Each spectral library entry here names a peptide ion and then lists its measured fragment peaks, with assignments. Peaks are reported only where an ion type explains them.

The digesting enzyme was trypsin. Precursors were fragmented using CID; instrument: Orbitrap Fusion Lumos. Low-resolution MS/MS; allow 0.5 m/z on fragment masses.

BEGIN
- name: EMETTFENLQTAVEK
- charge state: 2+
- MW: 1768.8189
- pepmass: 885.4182
mass	Rel. Int.	annotation
276.11	11	y2
375.14	29	y3
446.13	14	y4
472.96	11	b4-H2O
547.08	41	y5
592.00	27	b5
657.22	22	y6-H2O
675.06	45	y6
738.94	19	b6
755.12	32	y13²⁺
820.94	17	y14²⁺
876.29	38	prec-H2O²⁺
902.22	68	y8
1031.40	100	y9
1077.36	34	b9-H2O
1095.40	20	b9
1178.54	89	y10
1223.52	18	b10
1279.54	35	y11
1306.34	15	b11-H2O
1380.52	17	y12
1395.39	13	b12
1476.62	17	b13-H2O
1494.45	20	b13
END
Conf.: 99%

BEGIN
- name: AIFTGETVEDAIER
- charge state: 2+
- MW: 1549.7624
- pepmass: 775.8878
mass	Rel. Int.	annotation
304.14	10	y2 or a3
417.15	15	y3
488.06	21	y4
603.10	32	y5
610.17	9	y11²⁺
618.95	14	b6
683.51	100	y12²⁺
720.13	23	b7
732.14	90	y6
766.93	35	prec-H2O²⁺
819.27	38	b8
831.05	36	y7
932.26	50	y8
948.20	18	b9
1061.23	17	y9
1118.41	42	y10
1219.49	38	y11
END
Conf.: 99%

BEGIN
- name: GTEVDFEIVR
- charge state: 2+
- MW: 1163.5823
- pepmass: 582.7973
mass	Rel. Int.	annotation
175.11	7	y1
270.03	16	b3-H2O
274.20	19	y2
288.03	17	b3
359.10	11	a4
387.11	47	y3
439.22	6	y7²⁺
484.15	8	b5-H2O
502.01	22	b5
503.69	32	y8²⁺
516.18	22	y4
573.65	100	prec-H2O²⁺
649.04	18	b6
663.17	40	y5
664.18	6	y5 isotope
778.21	97	y6
873.20	8	b8-H2O
877.23	53	y7
891.13	18	b8
990.21	28	b9
1006.28	15	y8
END
Conf.: 99%

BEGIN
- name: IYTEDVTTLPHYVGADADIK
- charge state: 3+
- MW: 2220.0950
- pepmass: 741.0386
mass	Rel. Int.	annotation
249.09	4	a2
277.15	5	b2
378.08	2	b3
593.10	13	y11²⁺
689.42	3	y7
750.80	12	y14²⁺
800.37	7	y15²⁺
857.74	15	y16²⁺
922.65	10	y17²⁺
951.41	2	y9
972.91	100	y18²⁺
1054.57	8	y19²⁺
END
Conf.: 99%

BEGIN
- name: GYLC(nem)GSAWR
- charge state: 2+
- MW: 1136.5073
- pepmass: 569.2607
mass	Rel. Int.	annotation
193.10	14	a2
221.06	21	b2
334.06	23	b3
361.11	12	y2
432.13	13	y3
458.99	89	y7²⁺
519.23	12	y4
541.07	31	y8²⁺
560.22	42	prec-H2O²⁺
576.12	42	y5
688.14	9	b6-H2O
706.08	8	b6
759.21	26	b7-H2O
804.12	100	y6
805.28	10	y6 isotope
917.23	51	y7
963.30	11	b8
END
Conf.: 99%